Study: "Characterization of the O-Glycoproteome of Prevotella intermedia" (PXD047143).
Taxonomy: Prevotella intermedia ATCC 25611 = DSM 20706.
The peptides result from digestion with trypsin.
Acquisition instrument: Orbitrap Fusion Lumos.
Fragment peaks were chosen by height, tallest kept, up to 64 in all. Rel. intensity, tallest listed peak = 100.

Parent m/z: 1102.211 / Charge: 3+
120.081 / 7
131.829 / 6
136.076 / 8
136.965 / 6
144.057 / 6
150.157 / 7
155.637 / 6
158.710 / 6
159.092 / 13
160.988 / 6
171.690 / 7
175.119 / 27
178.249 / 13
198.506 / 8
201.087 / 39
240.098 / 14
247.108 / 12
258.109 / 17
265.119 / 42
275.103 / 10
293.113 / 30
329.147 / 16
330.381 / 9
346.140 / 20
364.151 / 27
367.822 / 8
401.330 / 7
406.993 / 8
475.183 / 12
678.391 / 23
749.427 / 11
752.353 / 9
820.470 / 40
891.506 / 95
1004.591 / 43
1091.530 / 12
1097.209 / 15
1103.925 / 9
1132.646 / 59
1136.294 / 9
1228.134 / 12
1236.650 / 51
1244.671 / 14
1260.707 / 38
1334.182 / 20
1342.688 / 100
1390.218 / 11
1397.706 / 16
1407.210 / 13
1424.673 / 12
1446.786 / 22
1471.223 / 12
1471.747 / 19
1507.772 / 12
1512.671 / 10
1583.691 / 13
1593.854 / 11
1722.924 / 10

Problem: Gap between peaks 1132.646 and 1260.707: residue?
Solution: The gap comes to 128.061. The residue that fits is glutamine (Q), residue mass 128.059.

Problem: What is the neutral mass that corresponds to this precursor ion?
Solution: With 1.00728 as the proton mass, (m/z − 1.00728) × 3 = 3303.611 Da.

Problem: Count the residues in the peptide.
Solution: Length: 28 residues.

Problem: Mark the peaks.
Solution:
* 1342.69 = y23 2+
* 891.51 = y9
* 1132.65 = y11
* 1236.65 = y21 2+
* 1004.59 = y10
* 265.12 = a2
* 820.47 = y8
* 201.09 = int AE
* 1260.71 = y12
* 293.11 = b2
* 364.15 = b3
* 175.12 = y1
* 678.39 = y6
* 1446.79 = y13
* 346.14 = b3-H2O
* 1334.18 = y23-NH3 2+
* 258.11 = int EQ
* 1397.71 = y24-H2O 2+
* 329.15 = int AEQ
* 240.10 = int EQ-H2O
* 159.09 = W immonium
* 1583.69 = b13
* 1228.13 = y21-NH3 2+
* 475.18 = b4-H2O
* 749.43 = y7
* 1593.85 = y14
* 275.10 = b2-H2O
* 136.08 = Y immonium
* 120.08 = F immonium

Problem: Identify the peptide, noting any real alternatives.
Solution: EYAEQPDGQFRFDKFWQQIAAAYGLGLR
Conf.: 0.99

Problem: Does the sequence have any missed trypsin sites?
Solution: Yes, 2: after R11 and K14.

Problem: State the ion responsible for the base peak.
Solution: That peak, m/z 1342.688, is y23 2+: the last 23 residues (PDGQFRFDKFWQQIAAAYGLGLR), charge 2+.

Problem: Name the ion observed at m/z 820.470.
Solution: m/z 820.470, ion y8, the last 8 residues (AAYGLGLR), charge 1+.

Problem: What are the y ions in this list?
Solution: y1, y6, y7, y8, y9, y10, y11, y12, y13, y14, y21 and y23.